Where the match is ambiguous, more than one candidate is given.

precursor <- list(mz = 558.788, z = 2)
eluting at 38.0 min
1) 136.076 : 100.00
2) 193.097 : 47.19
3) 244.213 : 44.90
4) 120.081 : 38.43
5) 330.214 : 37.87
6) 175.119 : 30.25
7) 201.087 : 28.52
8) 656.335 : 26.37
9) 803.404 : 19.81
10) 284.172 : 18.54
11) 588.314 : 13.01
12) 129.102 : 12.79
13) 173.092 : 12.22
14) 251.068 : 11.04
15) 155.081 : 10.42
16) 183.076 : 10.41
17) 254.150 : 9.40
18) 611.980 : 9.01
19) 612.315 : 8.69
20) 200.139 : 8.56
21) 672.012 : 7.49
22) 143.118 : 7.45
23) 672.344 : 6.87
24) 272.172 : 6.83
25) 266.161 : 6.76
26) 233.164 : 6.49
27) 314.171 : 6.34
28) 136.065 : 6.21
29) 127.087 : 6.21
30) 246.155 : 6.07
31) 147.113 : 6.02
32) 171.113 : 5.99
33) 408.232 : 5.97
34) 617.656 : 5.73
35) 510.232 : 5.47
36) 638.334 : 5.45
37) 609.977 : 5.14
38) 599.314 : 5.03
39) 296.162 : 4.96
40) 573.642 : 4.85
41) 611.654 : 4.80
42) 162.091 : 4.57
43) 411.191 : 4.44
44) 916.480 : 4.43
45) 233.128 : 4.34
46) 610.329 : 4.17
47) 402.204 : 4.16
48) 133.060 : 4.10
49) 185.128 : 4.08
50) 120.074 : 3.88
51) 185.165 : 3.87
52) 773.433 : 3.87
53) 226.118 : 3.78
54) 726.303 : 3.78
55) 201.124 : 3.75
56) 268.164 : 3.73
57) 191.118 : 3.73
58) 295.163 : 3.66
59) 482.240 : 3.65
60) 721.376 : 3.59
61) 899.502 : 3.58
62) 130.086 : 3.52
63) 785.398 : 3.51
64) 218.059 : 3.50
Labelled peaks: 120.081 is F immonium | 201.087 is b2 | 656.335 is y6 | 803.404 is y7 | 284.172 is y2 | 129.102 is y1-H2O | 173.092 is a2 | 183.076 is b2-H2O | 266.161 is y2-H2O | 314.171 is b3 | 147.113 is y1 | 599.314 is y5 | 296.162 is b3-H2O | 916.480 is y8 | 402.204 is y7++ | 130.086 is y1-NH3 | 785.398 is y7-H2O
Putative IDs:
1. EALFGSVEHK (confidence 99%)
Modifications: none
Calculated monoisotopic mass: 1115.5611 Da
Backbone bonds with an ion: 6 of 9
Residues the ladder does not order: E1-A2, S6-E8

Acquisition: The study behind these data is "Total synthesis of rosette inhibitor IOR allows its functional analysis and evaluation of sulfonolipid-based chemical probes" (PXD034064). Protease: trypsin.